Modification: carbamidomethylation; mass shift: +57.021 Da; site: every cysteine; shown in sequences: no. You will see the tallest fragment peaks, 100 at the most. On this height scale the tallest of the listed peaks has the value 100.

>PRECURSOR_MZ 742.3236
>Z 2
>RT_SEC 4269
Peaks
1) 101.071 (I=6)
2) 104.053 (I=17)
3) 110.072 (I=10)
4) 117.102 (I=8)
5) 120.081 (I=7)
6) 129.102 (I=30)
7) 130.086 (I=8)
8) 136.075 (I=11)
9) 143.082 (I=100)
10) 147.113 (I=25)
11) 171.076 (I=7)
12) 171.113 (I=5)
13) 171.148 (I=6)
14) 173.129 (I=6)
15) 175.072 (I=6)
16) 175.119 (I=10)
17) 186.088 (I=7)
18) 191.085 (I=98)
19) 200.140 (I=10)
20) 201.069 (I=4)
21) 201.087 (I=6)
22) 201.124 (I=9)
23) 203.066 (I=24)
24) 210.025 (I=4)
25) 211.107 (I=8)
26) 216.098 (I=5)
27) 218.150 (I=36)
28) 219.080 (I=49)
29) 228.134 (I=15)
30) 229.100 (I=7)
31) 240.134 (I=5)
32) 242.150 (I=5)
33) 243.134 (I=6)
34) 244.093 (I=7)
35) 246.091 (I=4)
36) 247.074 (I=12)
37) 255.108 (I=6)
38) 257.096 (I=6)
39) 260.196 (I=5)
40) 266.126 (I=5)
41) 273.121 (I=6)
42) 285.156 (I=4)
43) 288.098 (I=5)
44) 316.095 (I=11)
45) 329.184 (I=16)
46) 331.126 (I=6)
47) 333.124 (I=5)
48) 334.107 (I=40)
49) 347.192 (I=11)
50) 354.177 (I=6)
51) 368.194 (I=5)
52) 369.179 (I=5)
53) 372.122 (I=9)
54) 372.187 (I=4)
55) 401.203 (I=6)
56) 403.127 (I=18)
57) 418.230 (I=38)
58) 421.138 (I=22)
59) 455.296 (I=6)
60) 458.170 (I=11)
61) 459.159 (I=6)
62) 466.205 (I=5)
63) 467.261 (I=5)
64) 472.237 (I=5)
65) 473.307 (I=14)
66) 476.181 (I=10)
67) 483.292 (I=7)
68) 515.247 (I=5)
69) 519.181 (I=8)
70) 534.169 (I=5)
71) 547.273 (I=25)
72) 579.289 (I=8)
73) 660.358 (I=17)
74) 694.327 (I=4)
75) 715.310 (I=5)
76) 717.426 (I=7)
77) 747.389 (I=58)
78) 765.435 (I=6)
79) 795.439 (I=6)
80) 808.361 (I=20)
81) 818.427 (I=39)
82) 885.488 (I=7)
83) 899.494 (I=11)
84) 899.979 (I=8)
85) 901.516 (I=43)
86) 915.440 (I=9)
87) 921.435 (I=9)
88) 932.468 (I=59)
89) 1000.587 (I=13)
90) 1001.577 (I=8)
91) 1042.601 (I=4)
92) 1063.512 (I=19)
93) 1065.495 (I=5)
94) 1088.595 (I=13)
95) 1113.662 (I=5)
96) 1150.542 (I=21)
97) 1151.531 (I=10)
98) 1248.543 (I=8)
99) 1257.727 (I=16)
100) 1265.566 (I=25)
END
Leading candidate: SMDSMNASLEAEAK
ID confidence: 99%
Modified residues: none | Chemical formula: C58H98N16O25S2 | Calculated mass: 1482.6330 Da | Precursor mass error: -0.3 ppm | Cleavages seen: 12 of 13 | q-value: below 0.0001 | Order not shown by the fragments: S1-M2
Matched peaks: 147.113: y1, 218.150: y2, 347.192: y3, 418.230: y4, 547.273: y5, 660.358: y6, 747.389: y7, 818.427: y8, 932.468: y9, 1063.512: y10, 1150.542: y11, 1265.566: y12, 219.080: b2, 334.107: b3, 421.138: b4, 129.102: y1-H2O, 130.086: y1-NH3, 200.140: y2-H2O, 201.124: y2-NH3, 329.184: y3-H2O, 401.203: y4-NH3, 915.440: y9-NH3, 1248.543: y12-NH3, 201.069: b2-H2O, 316.095: b3-H2O, 403.127: b4-H2O, 534.169: b5-H2O, 191.085: a2, 175.072: int. DS-CO, 186.088: int. NA, 201.087: int. EA, 203.066: int. DS, 243.134: int. LE, 246.091: int. MN, 247.074: int. MD, 255.108: int. NAS-H2O, 273.121: int. NAS, 333.124: int. SMN, 104.053: M immonium

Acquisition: Sample: Dreissena rostriformis bugensis. Conditions of this sample: material: digestive gland. Proteins were cut into peptides with trypsin. Mass spectrometer: Q Exactive HF-X.